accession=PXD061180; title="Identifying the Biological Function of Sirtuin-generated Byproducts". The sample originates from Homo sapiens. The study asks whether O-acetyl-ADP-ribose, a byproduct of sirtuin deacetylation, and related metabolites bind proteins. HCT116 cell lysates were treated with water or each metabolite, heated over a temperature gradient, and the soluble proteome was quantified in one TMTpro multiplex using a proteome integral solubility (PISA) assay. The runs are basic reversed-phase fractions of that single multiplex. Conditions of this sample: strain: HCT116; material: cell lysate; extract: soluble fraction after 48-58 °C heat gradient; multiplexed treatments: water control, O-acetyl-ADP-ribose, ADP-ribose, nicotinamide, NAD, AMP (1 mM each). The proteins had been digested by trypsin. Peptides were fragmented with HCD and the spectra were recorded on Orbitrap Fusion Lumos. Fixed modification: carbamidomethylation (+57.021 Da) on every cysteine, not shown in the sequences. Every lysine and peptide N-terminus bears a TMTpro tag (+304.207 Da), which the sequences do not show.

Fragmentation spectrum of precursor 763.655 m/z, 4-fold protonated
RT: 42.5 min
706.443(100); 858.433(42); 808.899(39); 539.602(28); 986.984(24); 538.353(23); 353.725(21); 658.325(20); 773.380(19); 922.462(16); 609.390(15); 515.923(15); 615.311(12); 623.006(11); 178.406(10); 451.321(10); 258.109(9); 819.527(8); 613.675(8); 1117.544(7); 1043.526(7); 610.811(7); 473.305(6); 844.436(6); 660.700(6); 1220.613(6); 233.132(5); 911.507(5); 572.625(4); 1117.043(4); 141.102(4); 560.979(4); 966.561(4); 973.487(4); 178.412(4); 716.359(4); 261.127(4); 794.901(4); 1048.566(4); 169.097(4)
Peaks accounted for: y1 +K = 451.321, y2 +S = 538.353, y3 +A = 609.390, y4 +P = 706.443, y4^2 = 353.725, y5 +I = 819.527, y6 +M(ox) = 966.561, b2 +PA = 473.305, b6 = 911.507, b7 +H = 1048.566, b9 +GD = 1220.613, b9^2 = 610.811, b12^2 +GPG = 716.359, b13^2 +N = 773.380, b13^3 = 515.923, b14^2 +A = 808.899, b14^3 = 539.602, b15^2 +V = 858.433, b15^3 = 572.625, b16^2 +Q = 922.462, b16^3 = 615.311, b17^2 +E = 986.984, b17^3 = 658.325, b18^2 +I = 1043.526, b19^2 +M(ox) = 1117.043, int AP-28 = 141.102, int AP = 169.097, int IM(ox)-28 = 233.132, int QE = 258.109, int IM(ox) = 261.127, b19^2 M+1 = 1117.544
Match: PAPGFHHGDGPGNAVQEIM(ox)IPASK [99%]
Organism: Homo sapiens | Observed mass: 3050.591 Da